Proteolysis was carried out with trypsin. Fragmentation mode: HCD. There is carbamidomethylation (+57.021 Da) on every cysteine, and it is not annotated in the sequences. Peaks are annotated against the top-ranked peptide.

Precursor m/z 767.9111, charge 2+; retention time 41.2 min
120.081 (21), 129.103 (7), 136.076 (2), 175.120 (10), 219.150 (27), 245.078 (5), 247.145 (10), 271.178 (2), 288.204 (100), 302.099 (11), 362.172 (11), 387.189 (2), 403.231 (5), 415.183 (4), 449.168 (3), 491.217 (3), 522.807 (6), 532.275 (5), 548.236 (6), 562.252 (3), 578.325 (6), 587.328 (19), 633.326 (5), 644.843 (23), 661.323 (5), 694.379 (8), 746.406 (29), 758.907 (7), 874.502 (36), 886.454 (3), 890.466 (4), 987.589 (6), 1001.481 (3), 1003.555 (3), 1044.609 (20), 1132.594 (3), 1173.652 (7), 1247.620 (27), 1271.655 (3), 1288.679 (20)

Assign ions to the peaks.
m/z 288.204: y2
m/z 874.502: y7
m/z 746.406: y6
m/z 1247.620: b11
m/z 219.150: a2
m/z 644.843: y11^2+
m/z 120.081: imm. F
m/z 1044.609: y9
m/z 1288.679: y11
m/z 587.328: y10^2+
m/z 362.172: b3
m/z 302.099: int DEG
m/z 175.120: y1
m/z 247.145: b2
m/z 694.379: y12^2+
m/z 1173.652: y10
m/z 758.907: parent-18^2+
m/z 987.589: y8
m/z 548.236: b5
m/z 522.807: y9^2+
m/z 578.325: y10-18^2+
m/z 633.326: a6
m/z 661.323: b6
m/z 403.231: y3
m/z 532.275: y4
m/z 245.078: int DE
m/z 890.466: b8
m/z 415.183: int DEGI
m/z 491.217: b4
m/z 1271.655: y11-17
m/z 1003.555: b9
m/z 1132.594: b10
m/z 271.178: y2-17

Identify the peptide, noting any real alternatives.
- FVDEGIKTLEDLR, 0.99

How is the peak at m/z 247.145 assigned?
Identity of m/z 247.145: b2 - the first 2 residues (FV), charge 1+.

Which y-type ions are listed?
y1, y2, y3, y4, y6, y7, y8, y9, y10, y11 and y12.

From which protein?
DNA polymerase beta (POLB, P06746), residues 114 to 126.